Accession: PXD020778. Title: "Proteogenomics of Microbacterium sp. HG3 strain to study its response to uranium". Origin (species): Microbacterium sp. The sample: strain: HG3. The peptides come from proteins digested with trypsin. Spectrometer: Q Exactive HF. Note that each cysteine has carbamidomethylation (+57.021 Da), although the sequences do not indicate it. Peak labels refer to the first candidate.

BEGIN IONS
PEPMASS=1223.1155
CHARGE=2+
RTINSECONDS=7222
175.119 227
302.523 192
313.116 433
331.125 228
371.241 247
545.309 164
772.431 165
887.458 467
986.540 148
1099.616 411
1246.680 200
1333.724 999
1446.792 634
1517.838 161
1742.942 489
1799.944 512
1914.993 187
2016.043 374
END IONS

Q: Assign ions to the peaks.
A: 175.119 -> y1, 371.241 -> y3, 545.309 -> y5, 772.431 -> y7, 887.458 -> y8, 986.540 -> y9, 1099.616 -> y10, 1246.680 -> y11, 1333.724 -> y12, 1446.792 -> y13, 1517.838 -> y14, 1742.942 -> y16, 1799.944 -> y17, 1914.993 -> y18, 2016.043 -> y19, 331.125 -> b4, 313.116 -> b4-H2O

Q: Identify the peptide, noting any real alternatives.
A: DGSAVTDGPQALSFLVDQVSSPVR
Estimated probability: 99%
Next best: none

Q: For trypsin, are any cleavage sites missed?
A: No.

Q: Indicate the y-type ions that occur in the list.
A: y1, y3, y5, y7, y8, y9, y10, y11, y12, y13, y14, y16, y17, y18 and y19.

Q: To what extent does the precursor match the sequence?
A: theoretical_mz=1223.1164; error=-0.8 ppm.